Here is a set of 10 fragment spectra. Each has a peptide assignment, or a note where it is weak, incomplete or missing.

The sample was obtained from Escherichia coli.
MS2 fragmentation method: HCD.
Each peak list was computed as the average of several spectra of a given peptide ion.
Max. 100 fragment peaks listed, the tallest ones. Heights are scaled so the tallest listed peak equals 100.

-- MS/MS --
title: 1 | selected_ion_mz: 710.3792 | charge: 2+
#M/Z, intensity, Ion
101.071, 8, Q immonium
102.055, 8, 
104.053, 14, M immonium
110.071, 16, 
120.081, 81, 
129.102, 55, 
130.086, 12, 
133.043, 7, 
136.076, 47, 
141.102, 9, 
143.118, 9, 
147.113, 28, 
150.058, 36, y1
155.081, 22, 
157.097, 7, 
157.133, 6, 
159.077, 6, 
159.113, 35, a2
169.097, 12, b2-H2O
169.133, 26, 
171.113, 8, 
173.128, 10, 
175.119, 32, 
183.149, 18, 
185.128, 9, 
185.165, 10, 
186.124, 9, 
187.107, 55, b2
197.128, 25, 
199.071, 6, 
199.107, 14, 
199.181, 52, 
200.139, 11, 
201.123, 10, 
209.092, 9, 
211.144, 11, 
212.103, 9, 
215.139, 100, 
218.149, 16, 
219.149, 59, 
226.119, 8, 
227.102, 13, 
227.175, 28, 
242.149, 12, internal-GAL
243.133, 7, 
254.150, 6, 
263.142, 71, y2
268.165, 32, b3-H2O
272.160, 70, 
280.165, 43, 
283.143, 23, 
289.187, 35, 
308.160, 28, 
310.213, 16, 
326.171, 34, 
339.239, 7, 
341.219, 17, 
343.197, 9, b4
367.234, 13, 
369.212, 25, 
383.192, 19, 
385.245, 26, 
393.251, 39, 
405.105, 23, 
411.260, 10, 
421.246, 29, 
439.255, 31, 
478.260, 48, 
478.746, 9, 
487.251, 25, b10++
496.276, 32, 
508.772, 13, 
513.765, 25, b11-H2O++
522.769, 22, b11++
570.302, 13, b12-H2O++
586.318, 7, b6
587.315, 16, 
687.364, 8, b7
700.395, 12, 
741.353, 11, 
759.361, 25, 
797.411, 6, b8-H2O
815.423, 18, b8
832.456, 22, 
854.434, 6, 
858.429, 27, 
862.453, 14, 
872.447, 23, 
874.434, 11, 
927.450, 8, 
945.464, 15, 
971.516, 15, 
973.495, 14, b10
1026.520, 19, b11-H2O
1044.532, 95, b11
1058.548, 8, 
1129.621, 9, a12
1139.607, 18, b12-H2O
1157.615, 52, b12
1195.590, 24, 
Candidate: VSVGDKTQTGALIM
P(correct): 0.98
Modifications: none

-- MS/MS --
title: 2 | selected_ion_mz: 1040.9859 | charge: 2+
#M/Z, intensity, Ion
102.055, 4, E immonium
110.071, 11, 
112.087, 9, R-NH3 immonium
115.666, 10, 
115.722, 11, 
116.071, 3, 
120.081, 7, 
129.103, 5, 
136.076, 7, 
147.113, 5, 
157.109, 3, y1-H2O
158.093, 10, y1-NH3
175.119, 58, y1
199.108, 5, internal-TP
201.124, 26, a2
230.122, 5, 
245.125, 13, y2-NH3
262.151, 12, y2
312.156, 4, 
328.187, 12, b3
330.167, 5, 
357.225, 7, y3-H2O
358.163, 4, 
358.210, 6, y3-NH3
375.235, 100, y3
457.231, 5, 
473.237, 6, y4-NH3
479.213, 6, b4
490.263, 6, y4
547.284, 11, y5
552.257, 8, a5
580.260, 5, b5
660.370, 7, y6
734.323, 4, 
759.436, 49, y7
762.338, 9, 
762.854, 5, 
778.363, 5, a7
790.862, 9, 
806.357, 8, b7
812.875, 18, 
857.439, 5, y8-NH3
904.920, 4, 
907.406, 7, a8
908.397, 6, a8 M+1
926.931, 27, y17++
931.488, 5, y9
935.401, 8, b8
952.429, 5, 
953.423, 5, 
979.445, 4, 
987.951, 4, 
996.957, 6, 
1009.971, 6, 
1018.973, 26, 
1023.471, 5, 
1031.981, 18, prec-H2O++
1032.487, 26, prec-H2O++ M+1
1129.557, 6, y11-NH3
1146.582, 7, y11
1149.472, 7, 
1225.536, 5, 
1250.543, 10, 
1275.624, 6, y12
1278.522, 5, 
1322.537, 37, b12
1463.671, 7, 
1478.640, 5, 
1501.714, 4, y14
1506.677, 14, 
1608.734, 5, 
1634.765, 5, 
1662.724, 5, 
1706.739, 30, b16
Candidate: VEVETPEENTGDVIGDLSR + a sodium ion in place of a proton (+21.982 Da) (site open)
P(correct): 0.99

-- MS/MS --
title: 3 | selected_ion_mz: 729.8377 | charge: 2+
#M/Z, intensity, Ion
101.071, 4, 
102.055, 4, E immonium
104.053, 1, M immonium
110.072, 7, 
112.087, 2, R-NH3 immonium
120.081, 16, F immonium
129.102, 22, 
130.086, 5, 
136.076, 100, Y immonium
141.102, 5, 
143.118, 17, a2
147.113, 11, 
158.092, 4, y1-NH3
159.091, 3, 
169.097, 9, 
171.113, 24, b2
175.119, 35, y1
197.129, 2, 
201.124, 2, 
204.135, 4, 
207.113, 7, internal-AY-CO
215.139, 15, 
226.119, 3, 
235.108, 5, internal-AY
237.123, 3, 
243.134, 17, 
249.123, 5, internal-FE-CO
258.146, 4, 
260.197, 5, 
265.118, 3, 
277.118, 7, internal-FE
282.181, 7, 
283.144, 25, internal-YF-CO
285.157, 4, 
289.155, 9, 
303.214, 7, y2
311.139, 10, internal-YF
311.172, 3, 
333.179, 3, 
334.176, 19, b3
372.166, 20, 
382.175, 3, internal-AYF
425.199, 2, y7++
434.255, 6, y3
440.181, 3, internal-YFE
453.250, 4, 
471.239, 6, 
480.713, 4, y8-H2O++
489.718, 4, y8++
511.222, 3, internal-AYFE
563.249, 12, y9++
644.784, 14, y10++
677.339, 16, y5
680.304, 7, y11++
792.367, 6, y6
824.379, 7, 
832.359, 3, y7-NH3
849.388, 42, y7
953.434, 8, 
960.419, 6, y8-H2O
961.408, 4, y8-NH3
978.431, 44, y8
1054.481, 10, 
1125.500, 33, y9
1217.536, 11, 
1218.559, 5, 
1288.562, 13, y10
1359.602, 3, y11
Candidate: VAYFEGDNEMKR
P(correct): 0.99
Modifications: none

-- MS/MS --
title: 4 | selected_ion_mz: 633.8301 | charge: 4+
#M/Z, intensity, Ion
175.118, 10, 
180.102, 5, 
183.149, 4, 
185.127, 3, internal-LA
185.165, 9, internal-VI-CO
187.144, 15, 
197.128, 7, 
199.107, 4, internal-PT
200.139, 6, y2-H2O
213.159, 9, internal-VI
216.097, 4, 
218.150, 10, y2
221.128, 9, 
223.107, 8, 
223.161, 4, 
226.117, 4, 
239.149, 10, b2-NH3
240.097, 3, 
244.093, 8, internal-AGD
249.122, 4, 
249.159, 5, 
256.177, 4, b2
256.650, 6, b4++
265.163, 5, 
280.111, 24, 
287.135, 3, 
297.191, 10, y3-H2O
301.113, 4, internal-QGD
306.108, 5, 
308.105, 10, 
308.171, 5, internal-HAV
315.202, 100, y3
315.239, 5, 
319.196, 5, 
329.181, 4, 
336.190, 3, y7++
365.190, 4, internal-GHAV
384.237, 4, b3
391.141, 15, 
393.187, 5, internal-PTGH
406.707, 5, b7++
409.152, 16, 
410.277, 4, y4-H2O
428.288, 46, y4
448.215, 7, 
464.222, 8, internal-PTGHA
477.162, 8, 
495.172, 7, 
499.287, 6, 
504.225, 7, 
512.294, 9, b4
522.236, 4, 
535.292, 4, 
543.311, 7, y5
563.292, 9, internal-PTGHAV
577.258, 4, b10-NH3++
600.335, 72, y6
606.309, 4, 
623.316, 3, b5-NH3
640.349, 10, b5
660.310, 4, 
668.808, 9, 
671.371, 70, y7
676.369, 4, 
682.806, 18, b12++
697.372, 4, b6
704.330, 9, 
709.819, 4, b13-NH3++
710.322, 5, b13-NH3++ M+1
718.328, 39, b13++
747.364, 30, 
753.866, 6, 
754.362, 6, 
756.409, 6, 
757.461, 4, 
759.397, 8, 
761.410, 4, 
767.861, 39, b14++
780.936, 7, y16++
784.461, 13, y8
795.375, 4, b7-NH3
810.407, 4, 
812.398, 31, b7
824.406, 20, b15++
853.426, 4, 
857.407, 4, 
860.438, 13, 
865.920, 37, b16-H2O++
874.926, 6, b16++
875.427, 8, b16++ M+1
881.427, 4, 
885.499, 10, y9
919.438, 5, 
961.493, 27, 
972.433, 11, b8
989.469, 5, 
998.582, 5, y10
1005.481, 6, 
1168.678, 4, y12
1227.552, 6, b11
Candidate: VRQQQGDC(cam)PTGHAVITLAGDLPAK
P(correct): 0.99
Modifications: carbamidomethylation on C8

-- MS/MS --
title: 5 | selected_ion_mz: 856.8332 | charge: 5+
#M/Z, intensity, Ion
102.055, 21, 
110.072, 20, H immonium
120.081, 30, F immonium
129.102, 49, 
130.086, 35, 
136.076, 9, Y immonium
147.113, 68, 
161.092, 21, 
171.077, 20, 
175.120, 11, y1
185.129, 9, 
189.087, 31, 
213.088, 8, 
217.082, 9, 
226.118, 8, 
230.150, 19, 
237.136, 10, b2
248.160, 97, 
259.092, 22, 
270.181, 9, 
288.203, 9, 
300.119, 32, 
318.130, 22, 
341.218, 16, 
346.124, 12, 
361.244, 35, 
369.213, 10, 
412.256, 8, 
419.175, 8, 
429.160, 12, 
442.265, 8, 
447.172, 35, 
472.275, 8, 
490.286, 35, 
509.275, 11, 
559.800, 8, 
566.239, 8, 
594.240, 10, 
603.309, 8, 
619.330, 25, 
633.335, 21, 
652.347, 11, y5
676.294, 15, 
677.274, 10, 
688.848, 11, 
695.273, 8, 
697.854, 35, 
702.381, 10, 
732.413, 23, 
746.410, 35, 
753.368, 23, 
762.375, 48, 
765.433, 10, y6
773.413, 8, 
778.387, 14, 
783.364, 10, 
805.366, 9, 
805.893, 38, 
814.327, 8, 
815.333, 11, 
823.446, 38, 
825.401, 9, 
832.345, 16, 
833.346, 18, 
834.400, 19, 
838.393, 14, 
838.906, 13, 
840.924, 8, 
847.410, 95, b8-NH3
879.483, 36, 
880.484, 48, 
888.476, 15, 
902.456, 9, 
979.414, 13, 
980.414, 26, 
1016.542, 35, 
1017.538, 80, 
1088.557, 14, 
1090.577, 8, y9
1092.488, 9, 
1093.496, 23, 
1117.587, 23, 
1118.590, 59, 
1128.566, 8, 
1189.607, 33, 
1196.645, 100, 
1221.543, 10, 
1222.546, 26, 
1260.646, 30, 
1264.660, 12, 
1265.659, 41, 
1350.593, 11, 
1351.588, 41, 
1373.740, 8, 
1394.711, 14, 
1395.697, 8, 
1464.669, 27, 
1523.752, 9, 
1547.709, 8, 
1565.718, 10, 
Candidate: VHDLDGNLIFAHNLDRDIASDLFGVVNDNPDIITNVYR
P(correct): 0.60
Other contenders: another sequence or form (0.40)

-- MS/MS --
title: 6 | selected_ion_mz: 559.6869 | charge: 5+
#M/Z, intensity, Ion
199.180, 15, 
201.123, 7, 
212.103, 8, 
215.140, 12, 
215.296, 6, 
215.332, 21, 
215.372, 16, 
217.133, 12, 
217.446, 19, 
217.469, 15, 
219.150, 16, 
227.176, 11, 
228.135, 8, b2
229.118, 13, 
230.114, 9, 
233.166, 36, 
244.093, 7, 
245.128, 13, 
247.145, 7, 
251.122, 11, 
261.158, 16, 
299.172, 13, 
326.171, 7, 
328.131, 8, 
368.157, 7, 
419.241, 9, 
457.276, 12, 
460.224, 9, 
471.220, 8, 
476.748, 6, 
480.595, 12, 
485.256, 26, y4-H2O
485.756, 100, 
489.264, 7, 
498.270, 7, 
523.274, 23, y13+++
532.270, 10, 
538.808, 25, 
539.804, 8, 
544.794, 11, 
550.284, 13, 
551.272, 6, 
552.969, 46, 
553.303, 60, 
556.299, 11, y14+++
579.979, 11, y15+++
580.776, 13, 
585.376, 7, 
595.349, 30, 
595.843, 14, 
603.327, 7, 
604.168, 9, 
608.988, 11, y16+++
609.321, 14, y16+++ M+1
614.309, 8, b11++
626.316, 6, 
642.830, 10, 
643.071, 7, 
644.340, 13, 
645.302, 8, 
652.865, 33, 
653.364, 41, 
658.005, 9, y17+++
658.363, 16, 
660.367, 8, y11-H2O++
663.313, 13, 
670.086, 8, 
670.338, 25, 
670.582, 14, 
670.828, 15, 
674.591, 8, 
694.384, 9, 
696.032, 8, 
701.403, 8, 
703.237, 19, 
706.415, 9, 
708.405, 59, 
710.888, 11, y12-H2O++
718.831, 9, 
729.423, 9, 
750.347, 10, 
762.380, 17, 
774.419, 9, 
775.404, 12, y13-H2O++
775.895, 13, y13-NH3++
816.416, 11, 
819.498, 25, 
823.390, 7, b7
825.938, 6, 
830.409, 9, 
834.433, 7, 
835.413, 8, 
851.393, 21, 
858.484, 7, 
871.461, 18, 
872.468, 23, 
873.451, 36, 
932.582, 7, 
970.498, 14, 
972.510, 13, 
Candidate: VQDTHELFSAVETLSHMRPLRGDR
P(correct): 0.90
Modifications: none

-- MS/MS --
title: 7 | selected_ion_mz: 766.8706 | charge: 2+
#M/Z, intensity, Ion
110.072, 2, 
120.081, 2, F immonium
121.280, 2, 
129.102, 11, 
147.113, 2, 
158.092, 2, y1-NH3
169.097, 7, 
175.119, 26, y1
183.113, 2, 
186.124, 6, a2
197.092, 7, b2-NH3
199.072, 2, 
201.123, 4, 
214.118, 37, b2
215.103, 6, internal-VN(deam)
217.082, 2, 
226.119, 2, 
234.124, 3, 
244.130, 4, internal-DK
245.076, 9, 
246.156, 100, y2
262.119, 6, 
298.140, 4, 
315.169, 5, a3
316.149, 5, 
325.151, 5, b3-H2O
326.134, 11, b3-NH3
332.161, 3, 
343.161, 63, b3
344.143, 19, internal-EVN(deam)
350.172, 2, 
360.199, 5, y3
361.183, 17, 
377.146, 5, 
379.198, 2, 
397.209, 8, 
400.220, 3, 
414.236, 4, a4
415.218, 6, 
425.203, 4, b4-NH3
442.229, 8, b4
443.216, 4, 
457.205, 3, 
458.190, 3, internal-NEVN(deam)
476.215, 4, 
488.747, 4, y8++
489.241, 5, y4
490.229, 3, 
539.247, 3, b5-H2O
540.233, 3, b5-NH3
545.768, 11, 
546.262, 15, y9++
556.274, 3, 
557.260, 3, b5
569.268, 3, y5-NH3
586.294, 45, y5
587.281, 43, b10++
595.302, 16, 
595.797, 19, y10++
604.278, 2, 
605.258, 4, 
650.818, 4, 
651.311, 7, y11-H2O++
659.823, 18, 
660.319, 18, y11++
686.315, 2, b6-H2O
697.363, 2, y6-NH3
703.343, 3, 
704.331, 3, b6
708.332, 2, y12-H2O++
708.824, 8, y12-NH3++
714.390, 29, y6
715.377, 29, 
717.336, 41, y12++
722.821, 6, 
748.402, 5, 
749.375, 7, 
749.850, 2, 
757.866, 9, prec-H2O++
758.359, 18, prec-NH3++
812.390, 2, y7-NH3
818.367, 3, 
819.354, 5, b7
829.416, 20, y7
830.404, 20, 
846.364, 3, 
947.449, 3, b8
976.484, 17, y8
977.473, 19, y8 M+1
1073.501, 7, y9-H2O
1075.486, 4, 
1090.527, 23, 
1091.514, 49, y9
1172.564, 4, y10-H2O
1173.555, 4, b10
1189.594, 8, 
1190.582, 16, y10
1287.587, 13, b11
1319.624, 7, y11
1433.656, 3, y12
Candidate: VNEVN(deam)FDKPENAR
P(correct): 0.60
Other contenders: VNEVNFDKPEN(deam)AR (0.35)
The doubt is over which residue is modified.

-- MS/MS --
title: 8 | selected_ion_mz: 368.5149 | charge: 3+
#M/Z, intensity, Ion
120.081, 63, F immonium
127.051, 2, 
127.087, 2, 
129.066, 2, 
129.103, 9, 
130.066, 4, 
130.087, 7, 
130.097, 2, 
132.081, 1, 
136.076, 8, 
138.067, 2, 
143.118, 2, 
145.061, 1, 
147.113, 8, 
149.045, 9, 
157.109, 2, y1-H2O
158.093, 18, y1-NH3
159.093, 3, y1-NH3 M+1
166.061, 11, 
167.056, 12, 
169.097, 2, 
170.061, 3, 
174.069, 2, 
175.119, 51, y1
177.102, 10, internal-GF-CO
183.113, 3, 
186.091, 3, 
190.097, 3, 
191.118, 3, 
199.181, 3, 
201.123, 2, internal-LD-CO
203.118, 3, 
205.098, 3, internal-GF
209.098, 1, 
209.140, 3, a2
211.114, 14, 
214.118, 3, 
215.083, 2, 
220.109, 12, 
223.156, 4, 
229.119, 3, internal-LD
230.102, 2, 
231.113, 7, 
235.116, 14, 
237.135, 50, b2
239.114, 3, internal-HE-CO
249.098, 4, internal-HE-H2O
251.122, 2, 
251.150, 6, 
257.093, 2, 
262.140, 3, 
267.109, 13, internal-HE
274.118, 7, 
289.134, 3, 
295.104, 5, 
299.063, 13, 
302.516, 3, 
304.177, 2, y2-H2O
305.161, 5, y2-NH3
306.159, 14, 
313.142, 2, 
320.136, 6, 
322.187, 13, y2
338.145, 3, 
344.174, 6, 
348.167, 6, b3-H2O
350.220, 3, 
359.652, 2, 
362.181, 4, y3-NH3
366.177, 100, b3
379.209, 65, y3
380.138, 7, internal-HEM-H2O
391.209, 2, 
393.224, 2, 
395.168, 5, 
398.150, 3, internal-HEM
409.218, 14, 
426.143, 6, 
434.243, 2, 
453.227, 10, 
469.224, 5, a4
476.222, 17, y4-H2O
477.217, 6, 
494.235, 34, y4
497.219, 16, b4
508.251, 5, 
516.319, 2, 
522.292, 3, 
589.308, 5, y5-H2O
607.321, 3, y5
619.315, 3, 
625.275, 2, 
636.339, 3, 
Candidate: VHEMLDGFR
P(correct): 0.99
Modifications: none

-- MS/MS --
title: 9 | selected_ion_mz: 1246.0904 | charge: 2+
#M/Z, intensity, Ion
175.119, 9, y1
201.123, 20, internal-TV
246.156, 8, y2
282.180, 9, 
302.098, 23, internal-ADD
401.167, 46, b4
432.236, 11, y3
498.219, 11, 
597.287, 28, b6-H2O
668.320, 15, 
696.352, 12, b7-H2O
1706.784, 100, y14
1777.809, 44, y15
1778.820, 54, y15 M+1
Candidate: VADDITVAPEYLEESNNQAWAR
P(correct): 0.90
Modifications: none

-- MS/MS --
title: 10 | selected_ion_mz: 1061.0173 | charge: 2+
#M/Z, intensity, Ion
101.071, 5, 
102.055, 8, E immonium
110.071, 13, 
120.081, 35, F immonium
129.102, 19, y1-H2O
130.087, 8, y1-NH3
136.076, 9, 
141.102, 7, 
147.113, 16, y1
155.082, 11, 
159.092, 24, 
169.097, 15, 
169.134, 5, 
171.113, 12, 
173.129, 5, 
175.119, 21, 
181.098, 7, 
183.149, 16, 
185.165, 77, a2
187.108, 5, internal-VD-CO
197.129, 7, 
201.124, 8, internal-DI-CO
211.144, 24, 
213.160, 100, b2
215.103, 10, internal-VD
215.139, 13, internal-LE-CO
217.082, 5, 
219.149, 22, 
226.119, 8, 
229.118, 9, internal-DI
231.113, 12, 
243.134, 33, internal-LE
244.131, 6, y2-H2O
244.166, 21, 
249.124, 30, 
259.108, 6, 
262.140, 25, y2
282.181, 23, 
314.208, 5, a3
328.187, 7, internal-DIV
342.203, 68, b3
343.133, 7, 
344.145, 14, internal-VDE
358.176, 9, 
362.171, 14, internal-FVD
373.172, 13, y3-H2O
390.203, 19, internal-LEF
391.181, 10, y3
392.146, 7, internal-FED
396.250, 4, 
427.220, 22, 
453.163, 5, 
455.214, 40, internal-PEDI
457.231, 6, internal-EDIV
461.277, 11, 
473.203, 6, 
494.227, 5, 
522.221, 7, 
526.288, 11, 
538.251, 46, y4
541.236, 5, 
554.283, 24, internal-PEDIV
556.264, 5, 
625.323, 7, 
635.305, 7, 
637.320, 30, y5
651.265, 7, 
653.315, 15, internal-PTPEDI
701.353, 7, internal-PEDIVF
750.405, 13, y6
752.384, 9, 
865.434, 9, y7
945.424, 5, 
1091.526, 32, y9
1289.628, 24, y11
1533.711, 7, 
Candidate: VLEFVDEPTPEDIVFEDK
P(correct): 0.99
Modifications: none